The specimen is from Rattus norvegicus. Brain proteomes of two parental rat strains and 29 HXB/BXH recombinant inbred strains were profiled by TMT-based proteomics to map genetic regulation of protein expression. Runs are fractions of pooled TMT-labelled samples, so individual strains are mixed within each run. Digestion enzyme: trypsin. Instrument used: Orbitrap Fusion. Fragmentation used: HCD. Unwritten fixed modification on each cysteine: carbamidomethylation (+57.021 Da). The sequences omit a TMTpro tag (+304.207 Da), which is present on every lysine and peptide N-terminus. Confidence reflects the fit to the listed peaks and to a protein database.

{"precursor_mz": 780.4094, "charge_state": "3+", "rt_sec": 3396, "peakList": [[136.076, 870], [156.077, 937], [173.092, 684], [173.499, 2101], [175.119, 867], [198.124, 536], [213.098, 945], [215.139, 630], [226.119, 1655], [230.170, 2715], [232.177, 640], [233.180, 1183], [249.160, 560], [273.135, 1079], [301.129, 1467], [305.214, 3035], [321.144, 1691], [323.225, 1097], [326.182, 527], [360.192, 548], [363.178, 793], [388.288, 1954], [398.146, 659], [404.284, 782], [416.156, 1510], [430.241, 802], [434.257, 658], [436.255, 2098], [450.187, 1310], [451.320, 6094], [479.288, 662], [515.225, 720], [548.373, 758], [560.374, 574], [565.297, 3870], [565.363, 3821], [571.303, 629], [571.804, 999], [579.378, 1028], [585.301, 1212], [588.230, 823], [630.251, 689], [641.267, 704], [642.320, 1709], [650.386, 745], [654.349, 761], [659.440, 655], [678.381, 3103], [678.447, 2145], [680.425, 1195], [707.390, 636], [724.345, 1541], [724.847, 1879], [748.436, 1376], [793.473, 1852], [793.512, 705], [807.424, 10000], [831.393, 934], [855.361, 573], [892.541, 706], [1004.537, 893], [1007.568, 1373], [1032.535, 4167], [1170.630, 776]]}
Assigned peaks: immonium Y = 136.076 | int. PQ-CO = 198.124 | int. PQ = 226.119 | int. HY-CO = 273.135 | int. HY = 301.129 | cleaved tag = 305.214 | int. PQH = 363.178 | int. HYD = 416.156 | b_1 = 436.255 | y_1 = 451.320 | int. HYDV = 515.225 | b_2 = 565.297 | y_2 = 565.363 | b_7²⁺ = 585.301 | int. PQHYD = 641.267 | a_3 = 650.386 | y_8²⁺ = 654.349 | b_3 = 678.381 | y_3 = 678.447 | b_9²⁺ = 724.345 | b_9²⁺+i = 724.847 | y_4 = 793.473 | b_4 = 807.424 | b_11²⁺ = 831.393 | y_5 = 892.541 | a_6 = 1004.537 | y_6 = 1007.568 | b_6 = 1032.535 | y_7 = 1170.630
Ranking:
1. MELEPQHYDVDINK	0.99
Chemical formula: C91[13C]14H165N21[15N]4O32S
Mass error: -2.6 ppm
Cleavages seen: 12 of 13
Precursor neutral mass: 2338.206 Da
Order not shown by the fragments: P5-Q6